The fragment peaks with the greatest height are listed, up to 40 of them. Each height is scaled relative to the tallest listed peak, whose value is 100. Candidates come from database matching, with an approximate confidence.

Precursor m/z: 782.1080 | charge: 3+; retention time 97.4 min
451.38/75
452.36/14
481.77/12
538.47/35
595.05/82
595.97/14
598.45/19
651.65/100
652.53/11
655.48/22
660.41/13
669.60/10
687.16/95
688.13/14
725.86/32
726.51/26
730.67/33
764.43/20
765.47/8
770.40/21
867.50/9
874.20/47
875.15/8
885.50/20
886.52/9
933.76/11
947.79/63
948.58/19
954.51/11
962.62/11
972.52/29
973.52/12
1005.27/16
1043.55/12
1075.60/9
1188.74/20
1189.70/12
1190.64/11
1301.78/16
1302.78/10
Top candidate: (tmtpro)-GQPFEVLIIASDDGFK(tmtpro)
Match probability: 0.99
Mods: a TMTpro tag on the N-terminus and a TMTpro tag on K16
Elemental formula: C96[13C]14H172N20[15N]4O31
Monoisotopic mass: 2343.2971 Da
Mass error: +2.1 ppm
Explained intensity: 78%
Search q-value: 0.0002
Species: Homo sapiens
Precursor neutral mass: 2343.302 Da
Annotated peaks:
b9²⁺ 651.65
b10²⁺ 687.16
b8²⁺ 595.05
y1 451.38
b15²⁺ 947.79
b14²⁺ 874.20
b7²⁺ 538.47
b11²⁺ 730.67
y6 972.52
y3 655.48
y4 770.40
y5 885.50
b8 1188.74
y2 598.45
b9 1301.78
y1 13C 452.36
y7 1043.55
y6 13C 973.52
b8 13C 1189.70
b6 962.62
y6-H2O 954.51
b9 13C 1302.78
y5-H2O 867.50
b7 1075.60
y5 13C 886.52

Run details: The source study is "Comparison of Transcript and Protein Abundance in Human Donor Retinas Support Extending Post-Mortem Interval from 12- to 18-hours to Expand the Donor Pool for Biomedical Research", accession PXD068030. The specimen is from Homo sapiens. Sample details: material: retina (macular punch inferior to fovea); mixed in multiplex: post-mortem interval 12 h and 18 h, 7 donors; fraction: high pH fraction 29% acetonitrile. Protein cleavage by trypsin. Spectra were recorded on Orbitrap Eclipse using CID fragmentation. The fragment scans are low resolution (about ±0.5 m/z).